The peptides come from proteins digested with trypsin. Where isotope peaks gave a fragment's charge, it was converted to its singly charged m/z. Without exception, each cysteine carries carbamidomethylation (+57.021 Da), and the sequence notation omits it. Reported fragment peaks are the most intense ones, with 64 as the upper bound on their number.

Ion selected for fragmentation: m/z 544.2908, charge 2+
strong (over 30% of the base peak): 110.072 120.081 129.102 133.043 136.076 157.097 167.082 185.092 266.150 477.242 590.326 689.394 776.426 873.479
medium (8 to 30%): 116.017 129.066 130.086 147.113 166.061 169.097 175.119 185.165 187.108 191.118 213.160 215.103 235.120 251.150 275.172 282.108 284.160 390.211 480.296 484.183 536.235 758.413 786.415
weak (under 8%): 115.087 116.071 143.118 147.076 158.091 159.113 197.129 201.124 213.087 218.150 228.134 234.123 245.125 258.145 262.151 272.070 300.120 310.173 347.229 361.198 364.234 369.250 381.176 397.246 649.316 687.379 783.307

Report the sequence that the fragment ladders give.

The precursor at m/z 544.2908 with charge 2+ has a neutral mass of 1086.567 Da.

y series read C-terminus first; origin at water plus a proton (19.018):
y1 175.119: +156.101 = R
y2 262.151: +87.032 = S
y3 390.211: +128.060 = Q
y4 477.242: +87.031 = S
y5 590.326: +113.084 = L/I
y6 689.394: +99.068 = V
y7 776.426: +87.032 = S
y8 873.479: +97.053 = P
End of the y ladder to MH+: 214.10 = perhaps D + V (order unknown)

Result: [gap 214.10]PSVLSQSR, incomplete where a mass is shown. I and L are not distinguished.

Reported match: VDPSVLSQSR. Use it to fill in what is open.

214.10 Da is VD, whose residues add up to 214.095.
The peptide's calculated mass is 1086.567 Da.

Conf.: near certain, 99%
Labelled peaks: PS-CO internal at 157.097, y1-NH3 at 158.091, PS-H2O internal at 167.082, y1 at 175.119, PS internal at 185.092, VL-CO internal at 185.165, a2 at 187.108, LS internal at 201.124, DP internal at 213.087, VL internal at 213.160, b2 at 215.103, y2-NH3 at 245.125, y2 at 262.151, DPS-H2O internal at 282.108, a3 at 284.160, DPS internal at 300.120, b4-H2O at 381.176, y3 at 390.211, PSVL internal at 397.246, y4 at 477.242, y5 at 590.326, y6 at 689.394, y7-H2O at 758.413, y7 at 776.426, y8 at 873.479